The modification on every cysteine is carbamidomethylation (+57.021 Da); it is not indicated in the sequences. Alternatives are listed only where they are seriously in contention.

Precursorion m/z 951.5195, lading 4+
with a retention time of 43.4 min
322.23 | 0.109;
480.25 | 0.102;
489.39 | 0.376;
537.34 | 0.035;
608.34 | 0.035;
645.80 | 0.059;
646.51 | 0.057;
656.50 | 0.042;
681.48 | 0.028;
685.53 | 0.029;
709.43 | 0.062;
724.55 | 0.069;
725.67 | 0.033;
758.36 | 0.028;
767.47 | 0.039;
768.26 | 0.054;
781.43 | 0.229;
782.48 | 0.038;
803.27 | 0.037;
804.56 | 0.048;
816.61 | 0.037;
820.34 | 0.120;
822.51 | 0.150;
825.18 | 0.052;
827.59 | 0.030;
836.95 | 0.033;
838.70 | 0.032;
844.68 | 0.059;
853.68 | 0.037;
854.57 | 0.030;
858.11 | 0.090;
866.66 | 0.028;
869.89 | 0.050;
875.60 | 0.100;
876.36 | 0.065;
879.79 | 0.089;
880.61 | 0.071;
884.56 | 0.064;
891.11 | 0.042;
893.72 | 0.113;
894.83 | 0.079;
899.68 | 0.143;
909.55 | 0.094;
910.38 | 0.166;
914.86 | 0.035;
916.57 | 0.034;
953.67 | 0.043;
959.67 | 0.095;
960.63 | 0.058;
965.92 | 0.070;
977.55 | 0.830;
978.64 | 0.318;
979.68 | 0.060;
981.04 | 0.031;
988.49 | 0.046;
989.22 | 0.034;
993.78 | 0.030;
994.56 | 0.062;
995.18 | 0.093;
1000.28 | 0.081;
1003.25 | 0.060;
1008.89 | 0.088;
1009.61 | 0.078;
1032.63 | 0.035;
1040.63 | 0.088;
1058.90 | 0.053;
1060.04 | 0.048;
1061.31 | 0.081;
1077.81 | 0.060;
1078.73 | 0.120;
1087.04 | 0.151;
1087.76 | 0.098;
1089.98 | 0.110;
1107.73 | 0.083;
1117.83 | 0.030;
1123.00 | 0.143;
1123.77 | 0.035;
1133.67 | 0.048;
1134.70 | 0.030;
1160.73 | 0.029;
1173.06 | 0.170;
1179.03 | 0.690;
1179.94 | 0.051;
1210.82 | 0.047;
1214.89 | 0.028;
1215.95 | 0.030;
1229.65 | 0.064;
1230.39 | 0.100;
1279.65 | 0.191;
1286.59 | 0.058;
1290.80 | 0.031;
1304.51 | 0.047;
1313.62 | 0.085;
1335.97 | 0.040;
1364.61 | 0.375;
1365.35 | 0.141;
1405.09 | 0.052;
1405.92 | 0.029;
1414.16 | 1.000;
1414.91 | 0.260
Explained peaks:
322.23  y2
489.39  y9++
537.34  b6
608.34  b7
709.43  b8
724.55  y6
725.67  y6 M+1
781.43  y7
782.48  y7 M+1
804.56  b9-H2O
822.51  b9
899.68  y27+++
977.55  y9
1000.28  y19-H2O++
1008.89  y19++
1087.04  y21++ or b24++
1107.73  b12
1123.00  y22++
1133.67  y11
1134.70  y11 M+1
1160.73  b13-H2O
1179.03  y36+++
1313.62  y26++
1335.97  b28++
1364.61  b29++
1414.16  b30++
Proposed peptides:
* GLVPGLATLGVEAPVNAAGVSGQIVYHVGVPVGTSVDFR	99%
Theoretical neutral mass: 3802.0418 Da | Intensity explained: 49% | Protein match: DUF1302 domain-containing protein (MXAN_2659, Q1D8Z5) | Neutral mass: 3802.049 Da

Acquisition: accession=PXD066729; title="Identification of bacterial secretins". Sample conditions: organism: Microcoleus autumnalis (Phormidium autumnale); material: cell envelope. Proteolysis: trypsin. Mass spectrometer: LTQ Orbitrap Elite. Fragmentation method: CID. Fragment m/z values are accurate only to about 0.5.